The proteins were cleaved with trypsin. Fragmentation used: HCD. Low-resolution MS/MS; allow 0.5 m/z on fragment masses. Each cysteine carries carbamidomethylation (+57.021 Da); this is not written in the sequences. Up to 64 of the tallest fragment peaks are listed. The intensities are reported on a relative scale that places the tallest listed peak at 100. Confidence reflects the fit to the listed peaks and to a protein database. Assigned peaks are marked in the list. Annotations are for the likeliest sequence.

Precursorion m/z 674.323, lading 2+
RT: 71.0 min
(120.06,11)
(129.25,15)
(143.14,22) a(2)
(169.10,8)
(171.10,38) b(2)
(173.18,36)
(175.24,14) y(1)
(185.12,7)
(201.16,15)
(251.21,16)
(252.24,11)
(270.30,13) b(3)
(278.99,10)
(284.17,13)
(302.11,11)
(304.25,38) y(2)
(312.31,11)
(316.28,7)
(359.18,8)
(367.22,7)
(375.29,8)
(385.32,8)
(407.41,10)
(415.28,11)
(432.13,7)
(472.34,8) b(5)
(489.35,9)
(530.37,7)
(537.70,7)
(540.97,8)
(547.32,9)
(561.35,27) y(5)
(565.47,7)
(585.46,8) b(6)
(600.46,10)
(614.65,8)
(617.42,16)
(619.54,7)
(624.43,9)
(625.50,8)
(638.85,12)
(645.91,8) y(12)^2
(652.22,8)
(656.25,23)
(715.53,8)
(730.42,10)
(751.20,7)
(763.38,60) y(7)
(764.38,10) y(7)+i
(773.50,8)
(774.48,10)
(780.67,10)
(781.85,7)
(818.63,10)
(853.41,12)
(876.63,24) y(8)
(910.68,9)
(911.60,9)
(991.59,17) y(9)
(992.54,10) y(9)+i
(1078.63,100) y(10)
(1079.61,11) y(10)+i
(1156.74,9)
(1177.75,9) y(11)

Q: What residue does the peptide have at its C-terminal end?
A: R (arginine).

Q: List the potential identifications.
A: {"GLVSDLSDAADER": "99%"}

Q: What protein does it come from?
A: AlgP-related protein (DR_1480, Q9RUB1), residues 143 to 155.

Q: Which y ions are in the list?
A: y1, y2, y5, y7, y8, y9, y10, y11 and y12.

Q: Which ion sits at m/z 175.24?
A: The peak at m/z 175.24 is y(1): the last residue (R), charge 1+.